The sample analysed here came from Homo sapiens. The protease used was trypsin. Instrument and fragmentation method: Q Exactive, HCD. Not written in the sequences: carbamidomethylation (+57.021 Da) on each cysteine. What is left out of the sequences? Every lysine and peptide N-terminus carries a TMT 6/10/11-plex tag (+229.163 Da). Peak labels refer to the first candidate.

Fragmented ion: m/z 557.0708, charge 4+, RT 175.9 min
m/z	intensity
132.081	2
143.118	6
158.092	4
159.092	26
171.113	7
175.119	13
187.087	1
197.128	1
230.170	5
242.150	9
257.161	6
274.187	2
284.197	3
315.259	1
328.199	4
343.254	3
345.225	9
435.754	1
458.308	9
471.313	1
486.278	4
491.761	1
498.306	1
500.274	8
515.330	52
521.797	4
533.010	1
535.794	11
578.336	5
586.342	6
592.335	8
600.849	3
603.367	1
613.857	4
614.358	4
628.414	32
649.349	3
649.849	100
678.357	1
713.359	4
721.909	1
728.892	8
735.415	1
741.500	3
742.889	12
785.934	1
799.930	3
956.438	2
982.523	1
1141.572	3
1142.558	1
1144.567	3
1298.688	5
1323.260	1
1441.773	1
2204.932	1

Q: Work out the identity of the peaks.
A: 175.119 is y1 +R, 274.187 is y2 +V, 345.225 is y3 +A, 458.308 is y4 +L, 515.330 is y5 +G, 628.414 is y6 +L, 741.500 is y7 +L, 343.254 is b1 +I, 471.313 is b2 +Q, 586.342 is b3 +D, 435.754 is b5++ +RQ, 500.274 is b6++ +E, 535.794 is b7++ +A, 592.335 is b8++ +I, 1298.688 is b9 +D, 649.849 is b9++, 742.889 is b10++ +W, 158.092 is y1-NH3, 257.161 is y2-NH3, 328.199 is y3-NH3, 498.306 is y5-NH3, 982.523 is b6-NH3, 491.761 is b6-NH3++, 315.259 is a1, 143.118 is internal-LG-CO, 171.113 is internal-LG, 242.150 is internal-GLA, 284.197 is internal-LLG, 159.092 is imm. W, 230.170 is tag ion

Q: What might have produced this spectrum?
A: IQDRQEAIDWLLGLAVR
Probability: 99%

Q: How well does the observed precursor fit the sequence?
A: Expected m/z 557.0705; deviation +0.5 ppm.

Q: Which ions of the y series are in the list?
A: y1, y2, y3, y4, y5, y6 and y7.

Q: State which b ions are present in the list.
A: b1, b2, b3, b5, b6, b7, b8, b9 and b10.